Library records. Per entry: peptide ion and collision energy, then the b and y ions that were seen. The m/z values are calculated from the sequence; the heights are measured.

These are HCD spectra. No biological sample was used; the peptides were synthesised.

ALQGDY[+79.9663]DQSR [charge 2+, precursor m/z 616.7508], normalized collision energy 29
175.12: 6 [y1+]
185.13: 20 [b2+]
262.15: 12 [y2+]
313.19: 8 [b3+]
370.21: 1 [b4+]
390.21: 11 [y3+]
432.15: 7 [y6++]
460.66: 1 [y7++]
505.24: 9 [y4+]
524.69: 39 [y8++]
581.23: 7 [y9++]
748.27: 15 [y5+]
863.29: 13 [y6+]
920.31: 100 [y7+]
1048.37: 3 [y8+]

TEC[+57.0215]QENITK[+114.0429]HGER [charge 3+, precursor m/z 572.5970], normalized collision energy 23
231.10: 26 [b2+]
361.18: 1 [y3+]
391.13: 3 [b3+]
421.22: 4 [y6++]
477.76: 1 [y7++]
498.24: 2 [y4+]
534.78: 5 [y8++]
599.30: 8 [y9++]
663.33: 13 [y10++]
743.35: 100 [y11++]
807.87: 6 [y12++]
841.43: 1 [y6+]

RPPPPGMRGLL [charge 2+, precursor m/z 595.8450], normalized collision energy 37
132.10: 43 [y1+]
245.19: 6 [y2+]
254.16: 20 [b2+]
372.22: 6 [y7++]
420.74: 26 [y8++]
445.24: 15 [b8++]
469.27: 24 [y9++]
473.76: 7 [b9++]
517.79: 15 [y10++]
530.30: 20 [b10++]
602.34: 7 [b6+]
733.38: 15 [b7+]
743.42: 22 [y7+]
840.48: 33 [y8+]
937.53: 54 [y9+]
1034.58: 100 [y10+]

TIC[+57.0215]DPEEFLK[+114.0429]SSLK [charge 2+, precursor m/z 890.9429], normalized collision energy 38
147.11: 29 [y1+]
215.14: 61 [b2+]
260.20: 10 [y2+]
347.23: 20 [y3+]
375.17: 11 [b3+]
434.26: 66 [y4+]
490.20: 5 [b4+]
646.35: 17 [y10++]
676.40: 86 [y5+]
789.48: 53 [y6+]
936.55: 47 [y7+]
1065.59: 42 [y8+]
1194.64: 27 [y9+]
1291.69: 100 [y10+]
1406.72: 12 [y11+]
1566.75: 10 [y12+]

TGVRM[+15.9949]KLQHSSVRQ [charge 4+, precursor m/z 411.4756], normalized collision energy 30
147.08: 9 [y1+]
159.08: 11 [b2+]
288.66: 4 [y5++]
303.18: 9 [y2+]
345.19: 3 [b6++]
356.53: 7 [b9+++]
357.19: 22 [y6++]
385.54: 4 [b10+++]
401.73: 3 [b7++]
402.25: 28 [y3+]
414.25: 3 [b4+]
421.22: 3 [y7++]
462.59: 8 [y11+++]
477.76: 7 [y8++]
489.28: 55 [y4+]
495.61: 22 [y12+++]
499.61: 5 [b13+++]
514.62: 100 [y13+++]
534.29: 17 [b9++]
541.81: 3 [y9++]
576.31: 67 [y5+]
713.37: 20 [y6+]
841.43: 5 [y7+]

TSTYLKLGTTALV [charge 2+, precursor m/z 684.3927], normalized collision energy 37
118.09: 31 [y1+]
189.09: 67 [b2+]
231.17: 100 [y2+]
290.13: 20 [b3+]
302.21: 2 [y3+]
453.20: 25 [b4+]
533.79: 2 [b10++]
566.28: 21 [b5+]
674.41: 3 [y7+]
694.38: 8 [b6+]
802.50: 19 [y8+]
807.46: 20 [b7+]
864.48: 9 [b8+]
915.59: 11 [y9+]
965.53: 7 [b9+]
1066.58: 8 [b10+]
1078.65: 3 [y10+]
1137.61: 13 [b11+]
1179.70: 2 [y11+]

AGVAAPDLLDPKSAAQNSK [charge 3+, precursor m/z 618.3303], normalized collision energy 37
129.07: 6 [b2+]
147.11: 7 [y1+]
228.13: 46 [b3+]
234.14: 11 [y2+]
299.17: 19 [b4+]
348.19: 11 [y3+]
370.21: 5 [b5+]
417.23: 4 [y8++]
465.75: 27 [y9++]
476.25: 8 [y4+]
523.27: 2 [y10++]
547.28: 11 [y5+]
579.81: 2 [y11++]
618.32: 16 [y6+]
636.35: 10 [y12++]
693.86: 5 [y13++]
705.35: 32 [y7+]
742.39: 30 [y14++]
777.91: 9 [y15++]
813.43: 5 [y16++]
833.45: 7 [y8+]
930.50: 100 [y9+]
1045.53: 17 [y10+]
1158.61: 8 [y11+]
1271.70: 3 [y12+]
1386.72: 3 [y13+]
1483.78: 2 [y14+]